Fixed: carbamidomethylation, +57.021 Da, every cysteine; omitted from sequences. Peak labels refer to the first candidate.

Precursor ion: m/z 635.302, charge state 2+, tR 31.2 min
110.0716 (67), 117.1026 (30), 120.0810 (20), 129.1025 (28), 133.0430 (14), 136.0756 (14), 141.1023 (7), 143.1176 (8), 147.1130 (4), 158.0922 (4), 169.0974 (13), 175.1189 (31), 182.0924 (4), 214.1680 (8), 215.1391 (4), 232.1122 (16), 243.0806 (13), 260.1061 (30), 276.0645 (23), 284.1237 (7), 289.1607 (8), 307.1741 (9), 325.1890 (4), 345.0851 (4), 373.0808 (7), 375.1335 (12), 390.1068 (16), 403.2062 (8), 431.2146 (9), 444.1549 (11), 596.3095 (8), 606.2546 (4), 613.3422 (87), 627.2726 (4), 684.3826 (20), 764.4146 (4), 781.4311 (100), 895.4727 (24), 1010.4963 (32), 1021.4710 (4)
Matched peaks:
781.4311,y8
613.3422,y6
1010.4963,y10
175.1189,y1
260.1061,b2
895.4727,y9
276.0645,internal-CD
684.3826,y7
232.1122,a2
390.1068,internal-CDN
133.0430,imm(C(cam))
169.0974,internal-PA
375.1335,b3
307.1741,y6^2
596.3095,y6-NH3
403.2062,y4
289.1607,y3
141.1023,internal-PA-CO
325.1890,internal-PLN
158.0922,y1-NH3
Proposed sequence: VCDNPAPLNGGR
Probability correct: 99%
Matched intensity: 65%; Cleavages seen: 8 of 11; Protein match: Fibrinogen C-terminal domain-containing protein (DPMN_173086, A0A9D4E0Y3); Precursor neutral mass: 1268.589 Da; Order taken from the database: V1-C2, P7-L8

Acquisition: Sampled organism(s): Dreissena polymorpha. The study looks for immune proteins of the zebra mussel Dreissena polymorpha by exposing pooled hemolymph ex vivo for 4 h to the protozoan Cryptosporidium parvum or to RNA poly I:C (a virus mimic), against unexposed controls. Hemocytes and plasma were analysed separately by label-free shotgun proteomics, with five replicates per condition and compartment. Proteins were cut into peptides with trypsin. Instrument for these spectra: Q Exactive HF.